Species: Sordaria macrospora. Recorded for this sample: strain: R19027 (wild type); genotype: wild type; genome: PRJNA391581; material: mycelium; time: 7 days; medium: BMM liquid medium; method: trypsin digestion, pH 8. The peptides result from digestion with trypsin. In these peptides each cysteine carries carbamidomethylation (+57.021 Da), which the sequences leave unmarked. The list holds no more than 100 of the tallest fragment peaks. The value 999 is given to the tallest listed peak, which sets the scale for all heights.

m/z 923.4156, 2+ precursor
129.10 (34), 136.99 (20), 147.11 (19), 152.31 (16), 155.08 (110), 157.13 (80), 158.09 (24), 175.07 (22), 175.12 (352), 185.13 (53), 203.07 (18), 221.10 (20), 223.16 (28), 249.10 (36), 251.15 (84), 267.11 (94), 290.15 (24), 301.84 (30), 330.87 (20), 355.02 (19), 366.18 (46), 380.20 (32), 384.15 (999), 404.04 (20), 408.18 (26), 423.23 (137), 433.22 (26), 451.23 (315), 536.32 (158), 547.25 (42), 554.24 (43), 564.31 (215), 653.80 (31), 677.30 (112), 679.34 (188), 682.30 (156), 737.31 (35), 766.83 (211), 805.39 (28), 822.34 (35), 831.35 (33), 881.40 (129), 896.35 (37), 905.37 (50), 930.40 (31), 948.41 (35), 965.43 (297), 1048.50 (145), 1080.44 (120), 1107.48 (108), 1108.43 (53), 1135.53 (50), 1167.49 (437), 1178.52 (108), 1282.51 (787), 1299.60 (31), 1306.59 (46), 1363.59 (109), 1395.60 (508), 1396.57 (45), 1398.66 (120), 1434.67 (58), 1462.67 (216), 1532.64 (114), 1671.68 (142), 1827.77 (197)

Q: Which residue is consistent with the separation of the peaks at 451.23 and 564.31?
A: The gap comes to 113.08. The residue that fits is leucine or isoleucine (L/I), residue mass 113.08.

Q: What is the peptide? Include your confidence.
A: ALEHLDSDCKNCLDR [99%]

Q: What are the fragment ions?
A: y1 175.12; y2 290.15; y5 677.30; y6 805.39; y7 965.43; y8 1080.44; y9 1167.49; y10 1282.51; y11 1395.60; y12 1532.64; y12++ 766.83; y13++ 831.35; b2 185.13; b4 451.23; b5 564.31; b6 679.34; b8 881.40; y1-NH3 158.09; y7-NH3 948.41; y13-H2O++ 822.34; b4-H2O 433.22; a2 157.13; a4 423.23; a5 536.32; internal DS-CO 175.07; internal DS 203.07; internal HL-CO 223.16; internal EH-H2O 249.10; internal HL 251.15; internal EH 267.11; internal HLD 366.18

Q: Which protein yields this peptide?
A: NMDA receptor-regulated protein 1 (SMACR_03026, A0A8S8ZTY5), residues 206 to 220.

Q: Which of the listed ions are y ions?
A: y1, y2, y5, y6, y7, y8, y9, y10, y11, y12 and y13.

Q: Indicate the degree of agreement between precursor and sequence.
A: Calc. m/z 923.4145, error +1.1 ppm.